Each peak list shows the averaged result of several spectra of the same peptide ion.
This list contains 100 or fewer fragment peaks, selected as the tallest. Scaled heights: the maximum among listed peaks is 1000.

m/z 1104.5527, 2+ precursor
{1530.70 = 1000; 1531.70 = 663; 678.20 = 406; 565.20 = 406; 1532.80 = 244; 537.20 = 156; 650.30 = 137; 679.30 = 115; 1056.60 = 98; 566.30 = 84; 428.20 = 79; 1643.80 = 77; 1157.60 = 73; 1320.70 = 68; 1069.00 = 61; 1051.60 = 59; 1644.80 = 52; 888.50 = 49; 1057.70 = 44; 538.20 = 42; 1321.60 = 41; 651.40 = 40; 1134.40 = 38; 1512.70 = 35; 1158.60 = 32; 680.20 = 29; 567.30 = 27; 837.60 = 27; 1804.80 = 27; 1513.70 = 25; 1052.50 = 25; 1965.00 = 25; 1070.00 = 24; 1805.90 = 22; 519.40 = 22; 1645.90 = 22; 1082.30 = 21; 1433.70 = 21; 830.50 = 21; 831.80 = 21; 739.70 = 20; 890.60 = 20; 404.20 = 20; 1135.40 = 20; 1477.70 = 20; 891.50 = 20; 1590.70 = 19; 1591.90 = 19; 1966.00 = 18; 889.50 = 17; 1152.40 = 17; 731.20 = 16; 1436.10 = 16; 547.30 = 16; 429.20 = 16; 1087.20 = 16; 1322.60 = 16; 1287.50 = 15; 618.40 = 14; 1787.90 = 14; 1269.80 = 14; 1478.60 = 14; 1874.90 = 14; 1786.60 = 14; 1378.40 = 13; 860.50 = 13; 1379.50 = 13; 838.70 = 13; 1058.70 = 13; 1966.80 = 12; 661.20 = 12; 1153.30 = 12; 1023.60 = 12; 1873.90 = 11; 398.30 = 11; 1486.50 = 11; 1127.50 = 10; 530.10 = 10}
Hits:
- C[+39.9949]HFHLPIYTPEVLTLC[+57.0215]PK: 0.99
Calculated mass: 2207.0908 Da | Explained intensity: 78% | Backbone bonds with an ion: 10 of 17
Matched peaks: y13 = 1530.70; y13 iso1 = 1531.70; b5 = 678.20; b4 = 565.20; a4 = 537.20; a5 = 650.30; b5 iso1 = 679.30; y9 = 1056.60; b4 iso1 = 566.30; b3 = 428.20; y14 = 1643.80; y10 = 1157.60; y11 = 1320.70; b8 = 1051.60; y14 iso1 = 1644.80; b7 = 888.50; y9 iso1 = 1057.70; y11 iso1 = 1321.60; b9-H2O = 1134.40; y13-H2O = 1512.70; y10 iso1 = 1158.60; b15 = 1804.80; y13-H2O iso1 = 1513.70; b8 iso1 = 1052.50; b16 = 1965.00; b15 iso1 = 1805.90; y12 = 1433.70; y7 = 830.50; b9-H2O iso1 = 1135.40; b16 iso1 = 1966.00; b7 iso1 = 889.50; b3 iso1 = 429.20

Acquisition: The analysed material came from Escherichia coli. The fragments were produced by CID. Fragments were measured at unit resolution, so match them within 0.5 m/z.